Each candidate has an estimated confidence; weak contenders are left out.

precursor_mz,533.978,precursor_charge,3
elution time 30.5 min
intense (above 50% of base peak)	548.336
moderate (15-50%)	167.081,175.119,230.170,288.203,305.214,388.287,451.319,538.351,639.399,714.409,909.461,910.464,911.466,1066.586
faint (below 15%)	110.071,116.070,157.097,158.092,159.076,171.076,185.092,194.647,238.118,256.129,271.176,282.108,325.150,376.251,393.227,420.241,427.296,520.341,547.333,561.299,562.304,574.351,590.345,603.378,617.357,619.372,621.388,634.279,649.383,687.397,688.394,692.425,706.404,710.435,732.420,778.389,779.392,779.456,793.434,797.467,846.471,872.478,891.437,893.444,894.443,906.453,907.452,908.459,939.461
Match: K[TMTpro]DPSASATSK[TMTpro] 0.90; else [TMTpro]-KDPSASATSK[TMTpro] 0.10
PTMs: a TMTpro tag on K1 and a TMTpro tag on K10
Chemical formula: C56[13C]14H120N14[15N]4O23
Monoisotopic mass: 1598.9125 Da
Share of listed intensity explained: 43%
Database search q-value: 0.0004
Residues the ladder does not order: K1-D2, P3-S4
Fragment assignments under the best match:
238.118: PSA-18 internal
256.129: PSA internal
305.214: cleaved tag
393.227: b5-18^2
451.319: y1
520.341: a2
538.351: y2
548.336: b2
621.388: y3-18
639.399: y3
692.425: y4-18
710.435: y4
714.409: b4-18
732.420: b4
779.456: y5-18
797.467: y5
872.478: b6-18

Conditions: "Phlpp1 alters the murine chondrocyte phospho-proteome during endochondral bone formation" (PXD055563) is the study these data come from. Organism(s): Mus musculus. Sample details: material: chondrocytes; extract: total protein (unenriched); fraction: 01. Protease used: trypsin. These spectra were measured on Orbitrap Fusion Lumos.